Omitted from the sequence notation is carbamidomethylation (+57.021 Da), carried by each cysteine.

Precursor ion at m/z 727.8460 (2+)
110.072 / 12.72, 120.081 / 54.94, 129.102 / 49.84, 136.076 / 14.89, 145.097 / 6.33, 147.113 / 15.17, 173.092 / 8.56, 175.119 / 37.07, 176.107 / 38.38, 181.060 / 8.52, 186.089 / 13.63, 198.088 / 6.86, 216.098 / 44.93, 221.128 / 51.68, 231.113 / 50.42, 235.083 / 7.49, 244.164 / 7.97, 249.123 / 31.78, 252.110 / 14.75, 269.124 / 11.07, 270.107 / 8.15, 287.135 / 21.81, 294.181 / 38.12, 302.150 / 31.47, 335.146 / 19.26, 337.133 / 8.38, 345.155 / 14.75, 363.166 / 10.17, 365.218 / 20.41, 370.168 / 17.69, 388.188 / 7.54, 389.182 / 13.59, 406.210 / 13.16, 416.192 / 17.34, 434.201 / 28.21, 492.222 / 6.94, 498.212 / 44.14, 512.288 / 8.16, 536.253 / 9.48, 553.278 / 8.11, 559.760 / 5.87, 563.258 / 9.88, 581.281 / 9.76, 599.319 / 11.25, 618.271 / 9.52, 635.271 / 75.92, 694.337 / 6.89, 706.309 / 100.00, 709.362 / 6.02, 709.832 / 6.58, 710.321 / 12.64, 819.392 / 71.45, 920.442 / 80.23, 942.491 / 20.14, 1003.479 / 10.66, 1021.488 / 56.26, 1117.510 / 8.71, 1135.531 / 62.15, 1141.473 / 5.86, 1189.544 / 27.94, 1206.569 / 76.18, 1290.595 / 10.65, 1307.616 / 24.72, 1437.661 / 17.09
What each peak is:
175.119 → y1 +R
335.146 → y2 +C
498.212 → y3 +Y
635.271 → y4 +H
706.309 → y5 +A
819.392 → y6 +L
920.442 → y7 +T
1021.488 → y8 +T
1135.531 → y9 +N
1206.569 → y10 +A
1307.616 → y11 +T
249.123 → b2 +FT
434.201 → b4 +AN
1003.479 → y8-H2O
1117.510 → y9-H2O
559.760 → y9-NH3^2+
1189.544 → y10-NH3
1290.595 → y11-NH3
231.113 → b2-H2O
302.150 → b3-H2O
416.192 → b4-H2O
221.128 → a2
406.210 → a4
145.097 → int(TA-CO)
173.092 → int(TA)
186.089 → int(AN)
198.088 → int(NT-H2O)
216.098 → int(NT)
269.124 → int(TAN-H2O)
287.135 → int(TAN)
110.072 → imm. H
120.081 → imm. F
136.076 → imm. Y
Leading candidate: FTANTTLAHYCR (prob. 99%)
Chemical formula: C63H95N19O19S; Intensity explained: 72%; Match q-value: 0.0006; Neutral mass: 1453.677 Da; Peptide ends: one end was not made by the enzyme; Residues whose order the peaks leave open: none

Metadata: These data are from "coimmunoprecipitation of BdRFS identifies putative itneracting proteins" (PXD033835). Organism(s): Brachypodium distachyon. Recorded for this sample: material: leaf; health: healthy; extract: co-immunoprecipitation eluate, in-gel trypsin digest. Digestion was done with trypsin. Which instrument? Q Exactive HF. The peak lists were processed by MaxQuant, which moves fragments of known charge to their 1+ m/z.